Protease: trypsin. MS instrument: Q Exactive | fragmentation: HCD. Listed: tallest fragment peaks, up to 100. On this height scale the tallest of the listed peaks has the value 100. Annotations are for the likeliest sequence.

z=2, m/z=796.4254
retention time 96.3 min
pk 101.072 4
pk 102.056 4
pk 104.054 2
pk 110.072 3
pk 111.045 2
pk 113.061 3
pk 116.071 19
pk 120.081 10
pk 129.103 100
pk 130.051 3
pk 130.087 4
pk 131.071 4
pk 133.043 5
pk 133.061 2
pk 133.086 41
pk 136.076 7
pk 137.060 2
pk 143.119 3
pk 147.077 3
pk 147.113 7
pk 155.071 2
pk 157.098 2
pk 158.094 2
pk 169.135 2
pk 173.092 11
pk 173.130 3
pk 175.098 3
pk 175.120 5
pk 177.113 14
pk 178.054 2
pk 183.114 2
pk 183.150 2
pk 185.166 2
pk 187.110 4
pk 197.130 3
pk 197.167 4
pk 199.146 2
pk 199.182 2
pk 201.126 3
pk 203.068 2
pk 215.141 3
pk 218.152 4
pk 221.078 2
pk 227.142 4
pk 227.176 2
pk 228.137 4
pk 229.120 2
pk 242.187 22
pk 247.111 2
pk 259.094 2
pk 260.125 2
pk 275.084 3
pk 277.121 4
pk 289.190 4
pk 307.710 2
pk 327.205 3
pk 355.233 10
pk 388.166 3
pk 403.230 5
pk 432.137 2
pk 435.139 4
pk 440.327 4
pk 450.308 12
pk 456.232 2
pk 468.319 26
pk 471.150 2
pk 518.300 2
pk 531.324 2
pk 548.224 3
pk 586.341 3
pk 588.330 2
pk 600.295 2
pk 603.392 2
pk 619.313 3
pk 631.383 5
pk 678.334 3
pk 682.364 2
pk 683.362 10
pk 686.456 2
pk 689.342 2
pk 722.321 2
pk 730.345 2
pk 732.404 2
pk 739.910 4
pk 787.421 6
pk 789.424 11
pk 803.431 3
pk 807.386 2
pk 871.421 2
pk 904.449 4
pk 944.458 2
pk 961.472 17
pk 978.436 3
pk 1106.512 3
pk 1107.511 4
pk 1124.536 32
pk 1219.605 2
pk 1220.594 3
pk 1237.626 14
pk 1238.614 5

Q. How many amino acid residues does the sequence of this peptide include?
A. It has 15 residues.

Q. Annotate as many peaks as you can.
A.
ion	m/z
y1	147.11
y2	218.15
y3	289.19
y4	403.23
y5	531.32
y7	732.40
y8	789.42
y9	904.45
y10	961.47
y11	1124.54
y12	1237.63
y12 2+	619.31
y13 2+	683.36
y14 2+	739.91
b2	227.14
b3	355.23
b4	468.32
b5	631.38
b7	803.43
y1-H2O	129.10
y1-NH3	130.09
y2-NH3	201.13
y11-NH3	1107.51
y12-H2O	1219.61
y12-NH3	1220.59
b4-H2O	450.31
a2	199.15
a4	440.33
a5	603.39
precursor-H2O 2+	787.42
imm(Y)	136.08

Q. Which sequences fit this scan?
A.
1. [+42.0106]-ALKIYGDGSNKNAAK | near certain, 99%

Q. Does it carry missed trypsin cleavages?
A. Missed sites: 2, after K3 and K11.

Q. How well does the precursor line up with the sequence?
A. Expected m/z 796.4256; deviation -0.2 ppm.

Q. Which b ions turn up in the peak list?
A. b2, b3, b4, b5 and b7.

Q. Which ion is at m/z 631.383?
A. That peak, m/z 631.383, is b5: the first 5 residues (ALKIY), charge 1+.